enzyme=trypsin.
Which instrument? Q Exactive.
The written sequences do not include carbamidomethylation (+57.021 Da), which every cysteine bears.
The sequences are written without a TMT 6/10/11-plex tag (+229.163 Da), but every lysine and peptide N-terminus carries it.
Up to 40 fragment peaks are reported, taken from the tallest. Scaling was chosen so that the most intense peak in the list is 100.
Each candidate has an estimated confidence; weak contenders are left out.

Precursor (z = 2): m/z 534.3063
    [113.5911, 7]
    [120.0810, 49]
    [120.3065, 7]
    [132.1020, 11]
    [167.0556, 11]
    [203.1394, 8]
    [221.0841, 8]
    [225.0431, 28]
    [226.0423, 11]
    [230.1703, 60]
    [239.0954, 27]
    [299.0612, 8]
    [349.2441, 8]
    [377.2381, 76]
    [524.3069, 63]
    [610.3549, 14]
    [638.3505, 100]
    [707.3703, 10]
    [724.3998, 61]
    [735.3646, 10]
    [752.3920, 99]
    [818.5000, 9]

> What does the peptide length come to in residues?
The peptide is 7 residues long.

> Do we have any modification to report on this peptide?
None.

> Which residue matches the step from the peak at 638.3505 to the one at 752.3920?
The separation is 114.0415, consistent with asparagine (N) at residue mass 114.0429.

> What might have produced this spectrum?
1) FFNNLAL	99%

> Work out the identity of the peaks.
120.08	immonium F
132.10	y1
203.14	y2
230.17	tag ion
349.24	a1
377.24	b1
524.31	b2
610.35	a3
638.35	b3
724.40	a4
735.36	b4-NH3
752.39	b4

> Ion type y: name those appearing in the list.
y1 and y2.

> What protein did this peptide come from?
Hemoglobin subunit alpha (hbaa1, Q90487), residues 130 to 136; it is shared, with other genes numbering 1.

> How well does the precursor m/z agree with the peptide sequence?
Calculated m/z 534.3080 implies an error of -3.2 ppm.